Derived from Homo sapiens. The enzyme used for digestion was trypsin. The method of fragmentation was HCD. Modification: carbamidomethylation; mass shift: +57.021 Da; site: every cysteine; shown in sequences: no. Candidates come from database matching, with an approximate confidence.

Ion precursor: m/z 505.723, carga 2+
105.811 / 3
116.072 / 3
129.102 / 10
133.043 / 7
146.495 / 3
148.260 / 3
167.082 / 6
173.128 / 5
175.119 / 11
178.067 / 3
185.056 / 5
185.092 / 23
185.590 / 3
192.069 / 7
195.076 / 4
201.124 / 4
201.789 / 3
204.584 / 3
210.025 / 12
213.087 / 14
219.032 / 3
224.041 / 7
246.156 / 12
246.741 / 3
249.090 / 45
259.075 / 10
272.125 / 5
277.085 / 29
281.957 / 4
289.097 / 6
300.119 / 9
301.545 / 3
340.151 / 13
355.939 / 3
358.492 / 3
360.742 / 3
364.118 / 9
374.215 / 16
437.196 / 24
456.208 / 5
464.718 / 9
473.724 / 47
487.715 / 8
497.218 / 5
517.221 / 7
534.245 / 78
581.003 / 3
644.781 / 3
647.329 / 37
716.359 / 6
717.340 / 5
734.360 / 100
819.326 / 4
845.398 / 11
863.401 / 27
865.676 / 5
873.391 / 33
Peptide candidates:
* M[Oxidation]ESICQAR (firm)
Chemical formula: C38H67N13O15S2; Matched intensity: 67%; Organism: Homo sapiens; Observed mass: 1009.431 Da; Residues the ladder does not order: none
Annotation: imm. C(cam) 133.043; int. SI-28 173.128; y1 175.119; int. SI 201.124; b2-64 213.087; y2 246.156; a2 249.090; b2-18 259.075; b2 277.085; int. CQ 289.097; b3-64 300.119; b3 364.118; y3 374.215; prec-64^2 473.724; y4-17 517.221; y4 534.245; y5 647.329; y6-17 717.340; y6 734.360; y7-18 845.398; y7 863.401